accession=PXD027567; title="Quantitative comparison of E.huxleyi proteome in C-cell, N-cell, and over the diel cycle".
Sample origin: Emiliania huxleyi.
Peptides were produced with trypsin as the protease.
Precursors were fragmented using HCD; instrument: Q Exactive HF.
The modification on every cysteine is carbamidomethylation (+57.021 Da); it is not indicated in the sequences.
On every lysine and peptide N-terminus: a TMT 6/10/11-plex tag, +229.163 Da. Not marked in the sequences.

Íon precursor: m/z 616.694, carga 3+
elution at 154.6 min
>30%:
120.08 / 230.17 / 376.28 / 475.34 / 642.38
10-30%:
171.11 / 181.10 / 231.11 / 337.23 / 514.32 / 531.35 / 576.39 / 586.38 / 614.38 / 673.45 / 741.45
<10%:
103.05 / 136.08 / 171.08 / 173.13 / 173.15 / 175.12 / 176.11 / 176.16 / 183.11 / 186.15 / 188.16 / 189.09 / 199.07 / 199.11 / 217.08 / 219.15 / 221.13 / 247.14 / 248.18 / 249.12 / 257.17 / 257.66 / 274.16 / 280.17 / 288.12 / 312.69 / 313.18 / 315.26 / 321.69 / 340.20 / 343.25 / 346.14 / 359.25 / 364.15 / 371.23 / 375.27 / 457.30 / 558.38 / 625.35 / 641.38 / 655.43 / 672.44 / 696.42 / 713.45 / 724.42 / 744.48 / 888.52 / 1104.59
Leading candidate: LNGQVFTDAPTVK, probability 0.99
Chemical formula: C78[13C]8H140N18[15N]2O24
Matched intensity: 85%
Cleavages seen: 11 of 12
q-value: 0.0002
Measured neutral mass: 1847.060 Da
Order not fixed by the main ion series: T7-D8
Labelled peaks: 120.08 [Imm-F] | 171.11 [int PT-CO] | 181.10 [int PT-H2O] | 189.09 [int TD-CO] | 199.07 [int TD-H2O] | 199.11 [int PT] | 217.08 [int TD] | 219.15 [int VF-CO] | 221.13 [int FT-CO] | 230.17 [cleaved tag] | 231.11 [int FT-H2O] | 247.14 [int VF] | 249.12 [int FT] | 288.12 [int TDA] | 315.26 [a1] | 337.23 [y4++] | 343.25 [b1] | 346.14 [int FTD-H2O] | 359.25 [y1-NH3] | 364.15 [int FTD] | 376.28 [y1] | 457.30 [b2] | 475.34 [y2] | 514.32 [b3] | 558.38 [y3-H2O] | 576.39 [y3] | 614.38 [a4] | 625.35 [b4-NH3] | 642.38 [b4] | 655.43 [y4-H2O] | 673.45 [y4] | 713.45 [a5] | 724.42 [b5-NH3] | 741.45 [b5] | 744.48 [y5] | 888.52 [b6] | 1104.59 [b8]